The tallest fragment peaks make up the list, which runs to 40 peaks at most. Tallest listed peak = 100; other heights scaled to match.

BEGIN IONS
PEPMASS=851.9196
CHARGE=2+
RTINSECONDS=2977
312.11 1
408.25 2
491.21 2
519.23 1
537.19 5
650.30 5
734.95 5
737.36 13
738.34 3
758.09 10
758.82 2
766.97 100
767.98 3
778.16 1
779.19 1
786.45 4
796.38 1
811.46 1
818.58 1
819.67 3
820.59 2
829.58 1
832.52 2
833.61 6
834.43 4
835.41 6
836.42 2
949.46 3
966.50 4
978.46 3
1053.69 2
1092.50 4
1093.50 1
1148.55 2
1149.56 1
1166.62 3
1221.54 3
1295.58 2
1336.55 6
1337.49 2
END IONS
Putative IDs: {"GLPVDENQLSLEM(+15.99)NK": 0.99}
Calculated monoisotopic mass: 1701.8244 Da
Error: +0.2 ppm
Backbone bonds with an ion: 9 of 14
Observed mass: 1701.825 Da
Order not shown by the fragments: G1-L2, P3-V4, Q8-L9, M13-K15
Ions assigned:
y3: 408.25
y4: 537.19
y5: 650.30
y6: 737.36
y8: 978.46
y9: 1092.50
y10: 1221.54
y11: 1336.55
y13++: 766.97
b9: 966.50
b11: 1166.62
b12: 1295.58
y13-H2O++: 758.09
b8-H2O: 835.41
b9-NH3: 949.46
b11-H2O: 1148.55
y6 iso1: 738.34
y9 iso1: 1093.50
y11 iso1: 1337.49

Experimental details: The digest was prepared with trypsin. The mass spectrometer used was LTQ Orbitrap Velos, with CID as the fragmentation method. Low-resolution MS/MS; allow 0.5 m/z on fragment masses.